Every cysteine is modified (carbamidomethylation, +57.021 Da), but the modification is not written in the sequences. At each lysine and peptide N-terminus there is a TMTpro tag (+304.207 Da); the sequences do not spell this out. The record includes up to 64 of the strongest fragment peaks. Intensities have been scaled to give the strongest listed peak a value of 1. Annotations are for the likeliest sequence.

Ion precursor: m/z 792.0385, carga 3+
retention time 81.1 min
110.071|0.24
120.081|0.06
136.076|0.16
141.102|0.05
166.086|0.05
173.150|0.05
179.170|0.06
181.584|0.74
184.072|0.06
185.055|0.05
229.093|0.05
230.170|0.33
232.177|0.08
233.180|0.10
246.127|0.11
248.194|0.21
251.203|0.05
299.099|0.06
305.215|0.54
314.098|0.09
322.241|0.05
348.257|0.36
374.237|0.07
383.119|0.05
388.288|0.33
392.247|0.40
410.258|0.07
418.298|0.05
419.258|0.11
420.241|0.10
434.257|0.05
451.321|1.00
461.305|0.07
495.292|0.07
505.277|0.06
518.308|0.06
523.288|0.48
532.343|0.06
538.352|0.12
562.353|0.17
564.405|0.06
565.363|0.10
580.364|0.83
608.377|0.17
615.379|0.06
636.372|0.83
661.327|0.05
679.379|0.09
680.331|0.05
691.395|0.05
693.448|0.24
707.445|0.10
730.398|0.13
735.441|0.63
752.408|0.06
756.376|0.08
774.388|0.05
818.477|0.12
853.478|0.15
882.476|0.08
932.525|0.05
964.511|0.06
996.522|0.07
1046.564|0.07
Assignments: y(1) 451.321 | y(2) 580.364 | y(3) 693.448 | y(4) 853.478 | b(1) 392.247 | b(2) 523.288 | b(3) 636.372 | b(4) 735.441 | b(5) 882.476 | b(6) 996.522 | y(2)-H2O 562.353 | y(5)-H2O 964.511 | b(2)-H2O 505.277 | b(5)-CH4SO 818.477 | b(6)-CH4SO 932.525 | b(7)-CH4SO 1046.564 | a(2) 495.292 | a(3) 608.377 | a(4) 707.445 | int NN 229.093 | cleaved tag 305.215
ID: SMIVM(+15.99)NNS(+79.97)DECIEK (99%)
PTMs: oxidation on M5 and phosphorylation on S8 | Formula: C82[13C]14H163N20[15N]4O36PS3 | Calculated mass: 2373.0913 Da | Mass error: +1.0 ppm | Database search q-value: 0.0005 | From protein: Protein DOP1 homolog PFC0245c (PFC0245c, O97239) | Protein's organism: Plasmodium falciparum | Neutral mass: 2373.094 Da | Order not fixed by the main ion series: N7-E10

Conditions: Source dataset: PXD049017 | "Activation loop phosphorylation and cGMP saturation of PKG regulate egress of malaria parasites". This one is from Plasmodium falciparum 3D7. Conditions of this sample: strain: 3D7; material: schizonts; treatment: compound 2 for 2 h then washout for 15 min; extract: phosphopeptides (SMOAC TiO2 and Fe-NTA), high pH reversed-phase fraction; tmt mix: PKG-GFP control, pkg T695A and pkg T695E lines (rapamycin treated), 3 biological x 2 technical replicates; fraction: 4. The protein sample was treated with trypsin for digestion. The instrument was Orbitrap Eclipse, and the fragmentation method was HCD.